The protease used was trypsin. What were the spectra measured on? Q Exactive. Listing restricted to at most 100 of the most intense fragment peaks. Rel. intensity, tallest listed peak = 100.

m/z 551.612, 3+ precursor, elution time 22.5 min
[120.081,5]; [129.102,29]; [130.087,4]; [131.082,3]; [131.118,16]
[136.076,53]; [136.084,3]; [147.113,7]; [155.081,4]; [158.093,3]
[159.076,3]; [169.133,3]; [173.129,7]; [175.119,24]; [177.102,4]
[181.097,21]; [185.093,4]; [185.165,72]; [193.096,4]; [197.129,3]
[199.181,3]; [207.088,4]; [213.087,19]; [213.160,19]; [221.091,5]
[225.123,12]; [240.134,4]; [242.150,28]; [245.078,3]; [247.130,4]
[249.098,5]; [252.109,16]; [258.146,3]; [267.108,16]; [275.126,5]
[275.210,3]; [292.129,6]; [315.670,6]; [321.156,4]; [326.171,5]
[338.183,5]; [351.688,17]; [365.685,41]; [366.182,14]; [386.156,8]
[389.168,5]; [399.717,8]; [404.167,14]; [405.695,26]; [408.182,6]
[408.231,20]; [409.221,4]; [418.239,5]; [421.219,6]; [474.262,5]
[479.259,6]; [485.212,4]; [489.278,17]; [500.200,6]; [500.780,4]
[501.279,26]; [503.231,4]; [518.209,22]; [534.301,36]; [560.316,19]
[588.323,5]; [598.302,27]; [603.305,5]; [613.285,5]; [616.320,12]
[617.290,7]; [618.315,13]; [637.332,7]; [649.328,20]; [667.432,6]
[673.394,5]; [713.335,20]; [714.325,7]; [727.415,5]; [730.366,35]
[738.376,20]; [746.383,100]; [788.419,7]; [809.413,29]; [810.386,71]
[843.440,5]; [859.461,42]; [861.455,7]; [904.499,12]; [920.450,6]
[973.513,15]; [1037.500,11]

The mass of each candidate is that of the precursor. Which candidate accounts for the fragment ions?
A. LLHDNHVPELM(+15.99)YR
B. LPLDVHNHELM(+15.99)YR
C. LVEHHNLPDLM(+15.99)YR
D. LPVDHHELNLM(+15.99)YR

It is C, LVEHHNLPDLM(+15.99)YR.

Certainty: very high
Peak assignments:
- Y immonium, 136.076
- y1-NH3, 158.093
- y1, 175.119
- a2, 185.165
- b2, 213.160
- b4 2+, 240.134
- y2-NH3, 321.156
- internal-LPD, 326.171
- y2, 338.183
- b6 2+, 365.685
- internal-EHH-H2O, 386.156
- internal-HHN, 389.168
- internal-EHH, 404.167
- y6 2+, 405.695
- y3-CH4SO, 421.219
- b4, 479.259
- y3, 485.212
- internal-EHHN, 518.209
- y4-CH4SO, 534.301
- a5, 588.323
- y4, 598.302
- b5, 616.320
- b11-H2O 2+, 649.328
- y5, 713.335
- b6, 730.366
- y6-CH4SO, 746.383
- y6, 810.386
- b7, 843.440
- y8-CH4SO, 973.513
- y8, 1037.500